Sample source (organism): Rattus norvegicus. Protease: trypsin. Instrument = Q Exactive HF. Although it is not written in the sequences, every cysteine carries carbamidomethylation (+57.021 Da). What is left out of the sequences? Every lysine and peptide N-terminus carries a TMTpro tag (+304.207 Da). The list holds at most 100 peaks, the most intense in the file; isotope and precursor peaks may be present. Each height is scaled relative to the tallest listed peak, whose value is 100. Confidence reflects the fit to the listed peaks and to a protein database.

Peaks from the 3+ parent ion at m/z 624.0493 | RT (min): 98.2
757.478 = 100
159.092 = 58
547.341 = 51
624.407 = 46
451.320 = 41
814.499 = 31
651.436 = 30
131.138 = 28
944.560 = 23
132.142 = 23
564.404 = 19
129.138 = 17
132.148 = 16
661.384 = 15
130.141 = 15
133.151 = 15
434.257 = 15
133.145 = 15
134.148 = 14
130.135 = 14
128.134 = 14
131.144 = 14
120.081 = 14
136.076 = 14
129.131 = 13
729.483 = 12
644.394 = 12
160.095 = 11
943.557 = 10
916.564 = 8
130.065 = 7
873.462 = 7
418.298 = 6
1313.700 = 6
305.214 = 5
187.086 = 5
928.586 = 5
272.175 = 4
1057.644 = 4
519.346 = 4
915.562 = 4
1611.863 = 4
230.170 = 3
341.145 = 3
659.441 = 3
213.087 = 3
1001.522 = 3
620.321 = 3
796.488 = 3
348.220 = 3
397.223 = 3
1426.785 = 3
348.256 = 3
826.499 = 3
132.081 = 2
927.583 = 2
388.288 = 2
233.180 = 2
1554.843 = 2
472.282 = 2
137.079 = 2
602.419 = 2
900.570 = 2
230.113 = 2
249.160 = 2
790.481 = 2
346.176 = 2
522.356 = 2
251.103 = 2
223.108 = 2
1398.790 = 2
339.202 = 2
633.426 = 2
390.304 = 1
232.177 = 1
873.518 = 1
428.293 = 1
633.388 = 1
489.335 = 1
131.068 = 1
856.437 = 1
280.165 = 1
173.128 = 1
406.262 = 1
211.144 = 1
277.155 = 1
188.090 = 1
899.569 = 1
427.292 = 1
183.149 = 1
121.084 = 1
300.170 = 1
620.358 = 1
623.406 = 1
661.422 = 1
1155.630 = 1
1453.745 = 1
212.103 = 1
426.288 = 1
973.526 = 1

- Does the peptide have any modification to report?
  None.

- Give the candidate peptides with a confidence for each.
  * EIPLWIYSLK 0.99

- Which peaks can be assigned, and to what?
  reporter ion	128.134
reporter ion	129.131
reporter ion	129.138
reporter ion	130.135
reporter ion	130.141
reporter ion	131.138
reporter ion	131.144
reporter ion	132.142
reporter ion	132.148
reporter ion	133.145
reporter ion	133.151
reporter ion	134.148
Imm-Y	136.076
Imm-Y M+1	137.079
Imm-W	159.092
Imm-W M+1	160.095
IP-CO internal	183.149
IP internal	211.144
YS-CO internal	223.108
IY-CO internal	249.160
YS internal	251.103
LW-CO internal	272.175
IY internal	277.155
LW internal	300.170
tag ion	305.214
PLW internal	397.223
a1	406.262
b1	434.257
y1	451.320
a2	519.346
b2	547.341
y2	564.404
y3-H2O	633.426
b3	644.394
y3	651.436
a4	729.483
b4	757.478
y4-H2O	796.488
y4	814.499
a5	915.562
y5	927.583
b5	943.557

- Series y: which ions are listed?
  y1, y2, y3, y4 and y5.

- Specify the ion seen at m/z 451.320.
  m/z 451.320 is assigned as y1, that is, the last residue (K), charge 1+.